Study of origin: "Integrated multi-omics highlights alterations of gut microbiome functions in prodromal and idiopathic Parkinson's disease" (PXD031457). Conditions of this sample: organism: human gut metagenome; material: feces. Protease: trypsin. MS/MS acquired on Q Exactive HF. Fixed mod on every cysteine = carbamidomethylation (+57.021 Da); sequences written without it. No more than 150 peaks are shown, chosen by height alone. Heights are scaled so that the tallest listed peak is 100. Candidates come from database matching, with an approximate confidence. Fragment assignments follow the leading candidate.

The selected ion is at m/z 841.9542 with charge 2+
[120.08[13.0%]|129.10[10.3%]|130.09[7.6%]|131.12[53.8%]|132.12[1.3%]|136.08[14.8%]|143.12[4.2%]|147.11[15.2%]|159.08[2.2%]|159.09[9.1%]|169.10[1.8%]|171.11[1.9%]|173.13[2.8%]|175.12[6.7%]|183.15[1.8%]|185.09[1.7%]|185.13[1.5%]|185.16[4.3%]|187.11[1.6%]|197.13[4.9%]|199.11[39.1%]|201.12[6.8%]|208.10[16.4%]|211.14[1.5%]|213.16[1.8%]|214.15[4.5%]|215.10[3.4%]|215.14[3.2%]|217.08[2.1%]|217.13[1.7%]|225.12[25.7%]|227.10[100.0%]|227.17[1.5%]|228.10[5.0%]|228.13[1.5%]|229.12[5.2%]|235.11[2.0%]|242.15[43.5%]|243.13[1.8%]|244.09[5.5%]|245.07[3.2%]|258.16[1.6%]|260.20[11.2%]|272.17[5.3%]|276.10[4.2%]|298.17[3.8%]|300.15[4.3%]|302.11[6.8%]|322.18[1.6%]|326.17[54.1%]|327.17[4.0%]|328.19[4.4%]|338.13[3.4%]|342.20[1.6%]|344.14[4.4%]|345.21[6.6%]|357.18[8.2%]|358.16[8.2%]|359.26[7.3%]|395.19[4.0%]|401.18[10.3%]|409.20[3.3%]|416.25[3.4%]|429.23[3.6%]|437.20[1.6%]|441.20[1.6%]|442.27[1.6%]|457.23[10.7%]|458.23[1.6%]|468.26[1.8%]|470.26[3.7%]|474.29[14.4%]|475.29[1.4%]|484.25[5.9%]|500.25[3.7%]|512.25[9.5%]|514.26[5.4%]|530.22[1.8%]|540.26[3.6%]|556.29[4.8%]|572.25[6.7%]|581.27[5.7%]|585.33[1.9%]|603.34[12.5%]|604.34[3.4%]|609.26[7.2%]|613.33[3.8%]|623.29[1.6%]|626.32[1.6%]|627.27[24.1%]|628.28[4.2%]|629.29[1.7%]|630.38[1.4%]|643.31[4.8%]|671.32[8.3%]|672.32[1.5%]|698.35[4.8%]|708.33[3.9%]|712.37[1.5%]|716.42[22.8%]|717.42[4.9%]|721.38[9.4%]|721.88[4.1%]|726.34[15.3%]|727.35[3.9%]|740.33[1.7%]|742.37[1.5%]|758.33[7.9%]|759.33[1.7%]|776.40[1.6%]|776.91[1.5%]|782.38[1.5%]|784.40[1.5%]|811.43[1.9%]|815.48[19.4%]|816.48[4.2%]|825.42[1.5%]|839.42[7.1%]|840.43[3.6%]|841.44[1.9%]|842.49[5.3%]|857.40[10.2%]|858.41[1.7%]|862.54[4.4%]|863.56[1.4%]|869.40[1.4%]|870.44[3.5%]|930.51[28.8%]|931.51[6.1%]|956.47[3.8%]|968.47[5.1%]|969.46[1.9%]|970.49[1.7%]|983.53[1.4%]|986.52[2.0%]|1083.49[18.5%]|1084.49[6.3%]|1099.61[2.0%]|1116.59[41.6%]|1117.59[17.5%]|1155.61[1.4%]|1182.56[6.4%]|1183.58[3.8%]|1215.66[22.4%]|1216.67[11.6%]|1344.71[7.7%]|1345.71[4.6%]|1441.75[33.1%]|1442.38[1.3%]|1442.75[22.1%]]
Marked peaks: 129.10 y1-H2O+ | 130.09 y1-NH3+ | 147.11 y1+ | 159.09 imm W | 214.15 a2+ | 225.12 b2-NH3+ | 242.15 b2+ | 260.20 y2+ | 326.17 int(PEV) | 327.17 int(PEV) isotope | 328.19 int(DVL) | 342.20 int(VLE) | 344.14 int(EDV) | 358.16 int(LED) | 359.26 y3+ | 401.18 int(VWD) | 457.23 int(DVLE) | 458.23 int(DVLE) isotope | 474.29 y4+ | 475.29 y4+ isotope | 500.25 int(VWDV) | 512.25 int(PEVW) | 530.22 int(EVWD) | 585.33 y5-H2O+ | 603.34 y5+ | 604.34 y5+ isotope | 627.27 int(PEVWD) | 628.28 int(PEVWD) isotope | 716.42 y6+ | 717.42 y6+ isotope | 721.38 y12++ | 721.88 y12++ isotope | 726.34 int(PEVWDV) | 727.35 int(PEVWDV) isotope | 776.40 y13-H2O++ | 776.91 y13-H2O++ isotope | 815.48 y7+ | 816.48 y7+ isotope | 930.51 y8+ | 931.51 y8+ isotope | 1116.59 y9+ | 1117.59 y9+ isotope | 1215.66 y10+ | 1216.67 y10+ isotope | 1344.71 y11+ | 1345.71 y11+ isotope | 1441.75 y12+ | 1442.75 y12+ isotope
Rank 1: LQPEVWDVLEDVIK
Assignment confidence: 99%
Modifications: none
Molecular formula: C78H123N17O24
Calculated mass: 1681.8927 Da
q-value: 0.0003
Order not shown by the fragments: L1-Q2